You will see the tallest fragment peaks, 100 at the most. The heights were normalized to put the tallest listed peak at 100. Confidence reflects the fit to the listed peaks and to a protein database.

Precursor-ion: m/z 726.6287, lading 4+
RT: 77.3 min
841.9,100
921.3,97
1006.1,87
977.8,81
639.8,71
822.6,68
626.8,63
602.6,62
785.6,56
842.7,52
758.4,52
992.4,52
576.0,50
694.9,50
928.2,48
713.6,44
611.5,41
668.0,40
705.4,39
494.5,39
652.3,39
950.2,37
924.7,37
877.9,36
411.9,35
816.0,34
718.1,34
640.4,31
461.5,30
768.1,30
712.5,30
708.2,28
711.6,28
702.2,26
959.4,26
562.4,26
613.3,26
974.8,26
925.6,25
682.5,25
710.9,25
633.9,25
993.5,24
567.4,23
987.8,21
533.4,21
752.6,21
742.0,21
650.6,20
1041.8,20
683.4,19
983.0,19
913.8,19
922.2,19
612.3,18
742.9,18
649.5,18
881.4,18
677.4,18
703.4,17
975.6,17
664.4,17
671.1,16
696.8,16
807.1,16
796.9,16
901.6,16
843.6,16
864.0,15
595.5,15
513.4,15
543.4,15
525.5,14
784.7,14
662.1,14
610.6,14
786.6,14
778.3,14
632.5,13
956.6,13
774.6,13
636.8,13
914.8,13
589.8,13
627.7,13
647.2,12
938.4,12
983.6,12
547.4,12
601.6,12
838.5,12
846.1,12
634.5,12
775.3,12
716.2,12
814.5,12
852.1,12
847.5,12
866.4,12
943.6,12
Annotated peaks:
* 841.9 = y15^2
* 822.6 = b7
* 785.6 = y14^2
* 992.4 = y18^2
* 576.0 = b10^2
* 928.2 = y17^2
* 611.5 = b11^2
* 668.0 = b12^2
* 877.9 = y16^2
* 411.9 = b7^2
* 461.5 = b8^2
* 711.6 = b13^2
* 533.4 = y5
* 742.0 = y13^2
* 1041.8 = y19^2
* 595.5 = b5
* 525.5 = b9^2
* 632.5 = y6
Assignment: RPLIDQVVQTALSETQDPEEVSVTVK plus a sodium ion in place of a proton (+21.982 Da), site not determined
Confidence: fairly confident
Not ruled out: none in contention
Observed mass: 2902.486 Da

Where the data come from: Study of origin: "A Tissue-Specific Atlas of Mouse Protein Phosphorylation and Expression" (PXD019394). The sample comes from Mus musculus. Part of a tissue atlas of mouse protein expression and phosphorylation across nine tissues. These runs hold brain protein expression profiled by GeLC-MS, with 12 gel slices, and testis phosphoproteome profiled by SCX fractionation and IMAC enrichment, with 12 fractions each injected twice. Experimental condition: run type: fraction series; material: brain; extract: whole proteome, in-gel tryptic digest; fraction: 3. Cleaved with trypsin. Acquisition: CID on LTQ Orbitrap. Expect fragment mass errors of up to 0.5 m/z.